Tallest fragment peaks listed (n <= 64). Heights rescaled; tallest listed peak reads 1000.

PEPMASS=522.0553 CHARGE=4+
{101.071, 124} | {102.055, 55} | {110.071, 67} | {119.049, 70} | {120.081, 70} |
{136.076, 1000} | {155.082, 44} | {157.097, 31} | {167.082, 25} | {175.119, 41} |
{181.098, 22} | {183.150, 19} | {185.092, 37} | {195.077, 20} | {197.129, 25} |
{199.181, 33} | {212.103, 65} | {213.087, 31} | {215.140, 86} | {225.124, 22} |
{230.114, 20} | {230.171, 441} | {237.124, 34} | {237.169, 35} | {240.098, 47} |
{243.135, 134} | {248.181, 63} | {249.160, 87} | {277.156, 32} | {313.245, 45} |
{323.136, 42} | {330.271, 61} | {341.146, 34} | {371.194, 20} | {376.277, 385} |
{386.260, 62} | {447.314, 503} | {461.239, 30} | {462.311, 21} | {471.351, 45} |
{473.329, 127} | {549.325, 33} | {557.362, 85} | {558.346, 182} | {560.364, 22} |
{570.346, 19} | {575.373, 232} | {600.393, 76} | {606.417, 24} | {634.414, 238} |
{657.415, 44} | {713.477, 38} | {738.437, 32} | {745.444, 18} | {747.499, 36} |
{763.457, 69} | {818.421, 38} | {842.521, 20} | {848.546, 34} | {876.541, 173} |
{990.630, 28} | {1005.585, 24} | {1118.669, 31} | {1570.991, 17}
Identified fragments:
ion	m/z
y1 +K(+229.16)	376.28
y2 +A	447.31
y3 +Q	575.37
y4 +Y	738.44
b2 +LY	277.16
b3 +K(+229.16)	634.41
b4 +L	747.50
b5 +E	876.54
b7 +LE	1118.67
y3-H2O	557.36
y3-NH3	558.35
a2	249.16
a3	606.42
a5	848.55
int(QT-H2O)	212.10
int(LE-CO)	215.14
int(LE-H2O)	225.12
int(QT)	230.11
int(LE)	243.14
int(LEQ)	371.19
int(K(+229.16)L)	471.35
int(K(+229.16)LE)	600.39
int(K(+229.16)LEL)	713.48
int(YK(+229.16)LE)	763.46
imm Q	101.07
imm E	102.06
imm Y	136.08
tag ion	230.17
Putative peptide: LYK(+229.16)LELEQTYQAK(+229.16)
ID confidence: 0.99
Alternatives: nothing close
PTMs: a TMT 6/10/11-plex tag on K3 and a TMT 6/10/11-plex tag on K13 | Calculated mass: 2084.1923 Da | Precursor error: -0.1 ppm | Share of listed intensity explained: 75% | Protein match: Lamin-B2 (LMNB2, Q03252) | Location: 273-285 | Protein's organism: Homo sapiens | Precursor neutral mass: 2084.192 Da

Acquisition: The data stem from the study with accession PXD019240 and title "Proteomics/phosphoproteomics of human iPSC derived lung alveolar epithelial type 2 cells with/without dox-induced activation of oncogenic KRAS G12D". The sample material stems from Homo sapiens. Sample details: strain: iPSC line with NKX2-1 GFP and SFTPC tdTomato reporters; material: iPSC-derived alveolar epithelial type 2 cells; genotype: doxycycline-inducible KRAS G12D in AAVS1; extract: whole proteome; tmt mix: doxycycline vs vehicle. Protease for the digest: trypsin. Spectra were acquired on Q Exactive HF-X. Fragment peaks have been charge-reduced to 1+ wherever their charge could be determined.